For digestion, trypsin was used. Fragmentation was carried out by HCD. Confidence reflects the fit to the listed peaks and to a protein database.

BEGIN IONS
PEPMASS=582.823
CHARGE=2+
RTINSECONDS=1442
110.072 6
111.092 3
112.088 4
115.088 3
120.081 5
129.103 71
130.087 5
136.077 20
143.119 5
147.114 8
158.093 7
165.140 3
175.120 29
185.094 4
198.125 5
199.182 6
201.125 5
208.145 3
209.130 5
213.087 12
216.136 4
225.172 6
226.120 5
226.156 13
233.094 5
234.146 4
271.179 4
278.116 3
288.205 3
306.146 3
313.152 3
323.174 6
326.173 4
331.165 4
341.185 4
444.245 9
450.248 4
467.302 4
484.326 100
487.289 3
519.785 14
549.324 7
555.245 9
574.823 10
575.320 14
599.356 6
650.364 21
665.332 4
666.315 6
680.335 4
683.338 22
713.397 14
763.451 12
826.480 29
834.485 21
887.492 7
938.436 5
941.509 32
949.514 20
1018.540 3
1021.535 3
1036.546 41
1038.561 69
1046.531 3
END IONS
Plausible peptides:
  KSDALTVQFR (confidence 99%)
Theoretical neutral mass: 1163.6299 Da
Cleavages seen: 7 of 9
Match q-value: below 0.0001
Neutral mass: 1163.631 Da
Residues the ladder does not order: T6-V7, Q8-F9
Peak identities: 112.088 imm R-NH3 | 120.081 imm F | 158.093 y1-NH3 | 175.120 y1 | 198.125 b2-H2O | 216.136 b2 | 313.152 b3-H2O | 331.165 b3 | 450.248 y3 | 650.364 y5 | 763.451 y6 | 834.485 y7 | 949.514 y8 | 1018.540 y9-H2O | 1036.546 y9